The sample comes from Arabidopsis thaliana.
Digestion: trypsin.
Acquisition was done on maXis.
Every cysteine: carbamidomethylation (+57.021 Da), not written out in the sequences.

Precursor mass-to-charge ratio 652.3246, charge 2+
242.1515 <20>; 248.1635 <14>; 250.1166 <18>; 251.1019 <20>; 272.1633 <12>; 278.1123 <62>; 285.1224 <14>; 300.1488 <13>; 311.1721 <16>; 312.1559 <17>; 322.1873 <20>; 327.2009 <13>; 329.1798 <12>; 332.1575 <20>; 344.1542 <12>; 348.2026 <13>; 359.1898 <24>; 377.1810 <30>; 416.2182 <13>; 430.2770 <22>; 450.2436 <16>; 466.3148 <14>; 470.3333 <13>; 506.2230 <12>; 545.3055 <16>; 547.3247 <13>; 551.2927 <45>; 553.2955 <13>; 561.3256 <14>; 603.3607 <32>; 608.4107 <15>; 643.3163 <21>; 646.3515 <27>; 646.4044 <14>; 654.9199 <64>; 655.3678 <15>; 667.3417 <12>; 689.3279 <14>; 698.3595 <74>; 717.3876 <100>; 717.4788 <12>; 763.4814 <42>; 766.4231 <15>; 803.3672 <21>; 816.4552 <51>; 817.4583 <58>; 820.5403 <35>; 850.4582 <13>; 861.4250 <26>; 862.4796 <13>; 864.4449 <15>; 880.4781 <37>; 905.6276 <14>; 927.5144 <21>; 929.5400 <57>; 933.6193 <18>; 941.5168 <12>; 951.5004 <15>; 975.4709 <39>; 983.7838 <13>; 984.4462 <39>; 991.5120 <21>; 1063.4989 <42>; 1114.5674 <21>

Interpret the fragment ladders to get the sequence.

Precursor neutral mass is 1302.635 Da (m/z 652.3246, charge state 2+).

y ladder, read from the C-terminal end, beginning with water plus a proton (19.018):
y2 322.1873: +303.1695 = perhaps F + R (order unknown)
y3 450.2436: +128.0563 = Q
y4 551.2927: +101.0491 = T
y5 698.3595: +147.0668 = F
y6 861.4250: +163.0655 = Y
y7 975.4709: +114.0459 = N
Spacing between the final y ion and MH+: 328.17 = an open gap

b ions, from the N-terminus, starting at a proton (1.007):
b2 242.1515: +241.1442 = perhaps L/I + Q (order unknown)
b3 329.1798: +87.0283 = S

That gives [gap 241.1442]SNYFTQ[gap 303.1695]; these steps do not settle the rest.

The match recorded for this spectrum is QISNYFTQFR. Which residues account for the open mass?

241.1442 Da is QI, whose residues add up to 241.143.
303.1695 Da is FR, whose residues add up to 303.170.
Total: 1302.636 Da calculated, 1302.635 Da from the precursor.

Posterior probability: 0.99
Peak labels: 242.1515 is b2, 311.1721 is b3-H2O, 312.1559 is b3-NH3, 322.1873 is y2, 329.1798 is b3, 450.2436 is y3, 551.2927 is y4, 643.3163 is precursor-H2O(2+), 698.3595 is y5, 861.4250 is y6, 975.4709 is y7
Apparently also in the isolation window: SVYANYPAFIR, 2+, precursor 650.84. Ions: 603.3607 is y5, 766.4231 is y6, 951.5004 is y8, 1114.5674 is y9